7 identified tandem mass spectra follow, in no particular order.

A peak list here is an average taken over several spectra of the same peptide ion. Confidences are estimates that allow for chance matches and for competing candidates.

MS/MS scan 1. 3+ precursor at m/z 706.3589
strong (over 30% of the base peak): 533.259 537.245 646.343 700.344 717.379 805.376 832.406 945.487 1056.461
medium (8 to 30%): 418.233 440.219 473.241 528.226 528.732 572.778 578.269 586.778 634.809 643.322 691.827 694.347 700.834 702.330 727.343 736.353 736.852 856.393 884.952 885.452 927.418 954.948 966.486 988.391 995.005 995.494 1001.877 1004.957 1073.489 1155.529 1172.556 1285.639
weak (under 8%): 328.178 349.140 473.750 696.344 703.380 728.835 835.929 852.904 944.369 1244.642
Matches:
1. QGYGVRPDAEVLDAIDTAAR - 99%
Theoretical neutral mass: 2116.0549 Da | Matched intensity: 84% | Residues the ladder does not order: G4-D8, A9-E10, T17-R20
Ion assignments:
832.406,y8
700.344,parent-H2O(3+)
646.343,y6
533.259,y5
717.379,y7
945.487,y9
537.245,b10(2+)
1056.461,b10-NH3
586.778,b11(2+)
473.241,y9(2+)
1073.489,b10
995.494,y19(2+) isotope
578.269,b11-NH3(2+)
1155.529,b11-NH3
634.809,b12-NH3(2+)
418.233,y4
885.452,y17(2+) isotope
643.322,b12(2+)
700.834,b13(2+)
528.732,b10-NH3(2+)
1172.556,b11
966.486,y18(2+)
691.827,b13-H2O(2+)
884.952,y17(2+)
736.852,b14(2+) isotope
995.005,y19(2+)
727.343,b14-H2O(2+)
927.418,b9-NH3
736.353,b14(2+)
1285.639,b12
856.393,b8-NH3
440.219,int(RPDA)
328.178,int(VLD)
473.750,y9(2+) isotope
1244.642,y12

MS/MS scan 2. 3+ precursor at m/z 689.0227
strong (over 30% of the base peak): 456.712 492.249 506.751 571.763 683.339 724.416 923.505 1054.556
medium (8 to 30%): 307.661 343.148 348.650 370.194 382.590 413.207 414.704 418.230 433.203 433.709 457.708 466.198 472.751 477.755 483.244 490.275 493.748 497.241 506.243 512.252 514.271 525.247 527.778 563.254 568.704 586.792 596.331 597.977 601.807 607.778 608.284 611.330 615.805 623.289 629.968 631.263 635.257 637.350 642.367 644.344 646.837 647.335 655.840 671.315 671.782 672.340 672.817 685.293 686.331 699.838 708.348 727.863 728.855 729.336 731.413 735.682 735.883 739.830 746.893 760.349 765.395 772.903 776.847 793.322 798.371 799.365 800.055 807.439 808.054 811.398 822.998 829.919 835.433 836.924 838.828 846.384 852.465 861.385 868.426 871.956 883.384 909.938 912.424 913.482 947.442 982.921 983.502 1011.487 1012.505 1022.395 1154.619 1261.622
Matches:
1. RFEHDLNVMAQLVTTYK - 99%
Theoretical neutral mass: 2064.0462 Da | Matched intensity: 39% | Residues the ladder does not order: R1-E3, H4-D5, T14-K17
Ion assignments:
923.505,y8
456.712,b7(2+)
683.339,parent-NH3(3+)
1054.556,y9
724.416,y6
571.763,b9(2+)
685.293,b5
912.424,b7
852.465,y7
611.330,y5
1011.487,b8
1012.505,b8 isotope
727.863,b12(2+)
671.315,b11(2+)
506.243,b8(2+)
835.433,y7-NH3
563.254,b9-NH3(2+)
343.148,b5(2+)
527.778,y9(2+)
983.502,a8
798.371,b6
497.241,b8-H2O(2+)
433.203,b3
418.230,y7-NH3(2+)
512.252,y4

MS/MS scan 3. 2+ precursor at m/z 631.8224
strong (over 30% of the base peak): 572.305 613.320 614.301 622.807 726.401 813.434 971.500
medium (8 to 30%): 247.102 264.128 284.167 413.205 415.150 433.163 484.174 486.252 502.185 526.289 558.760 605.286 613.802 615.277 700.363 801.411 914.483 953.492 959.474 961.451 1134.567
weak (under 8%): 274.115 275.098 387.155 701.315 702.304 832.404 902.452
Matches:
1. QYGTSLSLEHK - 99%
Theoretical neutral mass: 1261.6303 Da | Matched intensity: 63% | Residues the ladder does not order: none
Ion assignments:
622.807,parent-H2O(2+)
971.500,y9
613.320,y5
813.434,y7
726.401,y6
914.483,y8
961.451,b9-H2O
526.289,y4
264.128,a2
433.163,b4-NH3
1134.567,y10
413.205,y3
558.760,b10(2+)
953.492,y9-H2O
486.252,y9(2+)
284.167,y2
274.115,b2-H2O
275.098,b2-NH3
832.404,b8-H2O

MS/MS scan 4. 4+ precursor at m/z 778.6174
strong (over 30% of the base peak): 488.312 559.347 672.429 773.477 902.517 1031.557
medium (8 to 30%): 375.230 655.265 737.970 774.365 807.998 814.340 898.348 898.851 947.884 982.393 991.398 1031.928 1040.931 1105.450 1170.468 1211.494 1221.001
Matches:
1. PVLDAHGWDHDC[+57.0215]GYDGVSVEETLAILSR - 90%
Theoretical neutral mass: 3110.4404 Da | Matched intensity: 77% | Residues the ladder does not order: P1-G16, L26-R28
Ion assignments:
559.347,y5
773.477,y7
672.429,y6
488.312,y4
902.517,y8
1031.557,y9
982.393,b18-H2O(2+)
991.398,b18(2+)
947.884,b17(2+)
1040.931,b19(2+)
898.851,b16(2+) isotope
1105.450,b20(2+)
375.230,y3
1031.928,b19-H2O(2+)
898.348,b16(2+)
1211.494,b22-H2O(2+)

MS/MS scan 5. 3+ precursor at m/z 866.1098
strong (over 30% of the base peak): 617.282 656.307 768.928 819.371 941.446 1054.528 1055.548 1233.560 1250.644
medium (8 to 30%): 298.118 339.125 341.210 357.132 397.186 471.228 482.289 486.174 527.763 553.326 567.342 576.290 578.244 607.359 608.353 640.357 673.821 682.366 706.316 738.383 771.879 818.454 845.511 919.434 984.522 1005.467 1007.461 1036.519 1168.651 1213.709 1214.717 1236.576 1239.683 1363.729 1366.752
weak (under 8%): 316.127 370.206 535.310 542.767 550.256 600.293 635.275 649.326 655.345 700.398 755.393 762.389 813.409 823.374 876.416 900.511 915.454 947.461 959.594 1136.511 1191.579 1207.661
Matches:
1. TPLSIQDGELPVLPMSVYGAVAMAH - 90%
Theoretical neutral mass: 2595.3077 Da | Matched intensity: 52% | Residues the ladder does not order: T1-Q6, D7-E9, P11-V12, S16-V17, G19-H25
Ion assignments:
1054.528,b10
941.446,b9
1055.548,b10 isotope
819.371,y8
617.282,y12(2+)
1233.560,y12
656.307,y7
1250.644,b12
1005.467,y10
673.821,y13(2+)
298.118,int(PMS-H2O)
1036.519,b10-H2O
771.879,y15(2+)
640.357,b6
1363.729,b13
1136.511,y11
635.275,int(PMSVYG)
316.127,int(PMS)

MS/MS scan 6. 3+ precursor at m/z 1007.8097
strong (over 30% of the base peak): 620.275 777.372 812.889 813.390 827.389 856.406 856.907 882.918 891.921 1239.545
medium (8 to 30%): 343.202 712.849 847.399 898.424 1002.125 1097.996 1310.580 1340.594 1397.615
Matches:
1. RPAAAEVSTAAAAGEAEASAPEDAPSGDGAPAR - 90%
Theoretical neutral mass: 3020.4071 Da | Matched intensity: 100% | Residues the ladder does not order: R1-A16, P21-D23, P25-A30, P31-R33
Ion assignments:
1239.545,y13
882.918,b20-H2O(2+)
620.275,y13(2+)
891.921,b20(2+)
827.389,y9
856.907,b19(2+) isotope
813.390,b18(2+) isotope
856.406,b19(2+)
812.889,b18(2+)
777.372,b17(2+)
343.202,y3
1097.996,b24(2+)
712.849,b16(2+)
1002.125,parent-NH3(3+)
847.399,b19-H2O(2+)
898.424,y10
1310.580,y14
1340.594,y30-NH3(2+)
1397.615,y15

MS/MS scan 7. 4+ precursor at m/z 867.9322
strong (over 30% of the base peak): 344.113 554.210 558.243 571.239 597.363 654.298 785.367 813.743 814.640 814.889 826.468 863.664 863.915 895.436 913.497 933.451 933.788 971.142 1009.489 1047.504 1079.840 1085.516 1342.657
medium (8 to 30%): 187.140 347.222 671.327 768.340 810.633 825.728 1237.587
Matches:
1. TINNDLNPIWNEHYEFVVEDISTQHLTVK - 90%
Theoretical neutral mass: 3467.6997 Da | Matched intensity: 73% | Residues the ladder does not order: T1-I2, P8-I9, W10-I21, T23-Q24, H25-L26, T27-K29
Ion assignments:
1085.516,y27(3+)
895.436,y22(3+)
933.788,y23(3+) isotope
913.497,y8
558.243,b5
826.468,y7
1009.489,y25(3+)
785.367,b7
344.113,int(NND)
933.451,y23(3+)
863.915,parent-NH3(4+) isotope
863.664,parent-NH3(4+)
597.363,y5
654.298,b6-NH3
1047.504,y26(3+)
1342.657,y22(2+)
971.142,y24(3+)
671.327,b6
187.140,a2
768.340,b7-NH3
1237.587,y20(2+)
347.222,y3

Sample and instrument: Organism: Zea mays. Ions fragmented via CID.